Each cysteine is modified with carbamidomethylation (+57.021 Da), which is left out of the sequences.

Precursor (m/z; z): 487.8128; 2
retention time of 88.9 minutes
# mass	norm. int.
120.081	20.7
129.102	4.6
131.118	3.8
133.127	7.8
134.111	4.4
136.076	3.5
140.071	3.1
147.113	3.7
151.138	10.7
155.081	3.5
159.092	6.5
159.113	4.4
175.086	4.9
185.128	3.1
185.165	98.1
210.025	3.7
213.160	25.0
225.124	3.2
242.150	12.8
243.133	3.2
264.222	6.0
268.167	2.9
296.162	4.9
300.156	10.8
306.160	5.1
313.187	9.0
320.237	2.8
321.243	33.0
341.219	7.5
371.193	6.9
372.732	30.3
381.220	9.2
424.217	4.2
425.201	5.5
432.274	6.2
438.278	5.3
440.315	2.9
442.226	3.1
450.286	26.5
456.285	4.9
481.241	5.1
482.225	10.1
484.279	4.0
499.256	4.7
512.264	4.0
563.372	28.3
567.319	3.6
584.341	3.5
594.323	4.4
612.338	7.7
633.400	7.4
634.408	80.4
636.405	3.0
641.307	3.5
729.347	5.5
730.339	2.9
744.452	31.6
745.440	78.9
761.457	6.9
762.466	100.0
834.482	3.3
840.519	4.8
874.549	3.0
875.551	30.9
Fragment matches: 151.138 = y1, 264.222 = y2, 321.243 = y3, 450.286 = y4, 563.372 = y5, 634.408 = y6, 762.466 = y7, 875.551 = y8, 438.278 = y8^2+, 213.160 = b2, 341.219 = b3, 133.127 = y1-18, 134.111 = y1-17, 432.274 = y4-18, 744.452 = y7-18, 745.440 = y7-17, 372.732 = y7-18^2+, 185.165 = a2, 185.128 = internal-AL, 225.124 = internal-LE-18, 242.150 = internal-LQ, 243.133 = internal-LE, 300.156 = internal-LEG, 313.187 = internal-LQA, 371.193 = internal-ALEG, 442.226 = internal-QALE
Proposed peptide: VLQALEGLK(+4.03)
Posterior probability: 99%
Precursor error: +0.1 ppm; Cleavages seen: 8 of 8; Taxon: Homo sapiens; Order taken from the database: none

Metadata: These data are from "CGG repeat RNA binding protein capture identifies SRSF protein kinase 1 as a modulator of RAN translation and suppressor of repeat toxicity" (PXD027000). This one is from Homo sapiens. Experimental condition: strain: HEK293T; material: cells; extract: FLAG pull-down of PP7-tagged RNA. Proteins were digested with trypsin. Instrument: Orbitrap Fusion; fragmentation: HCD.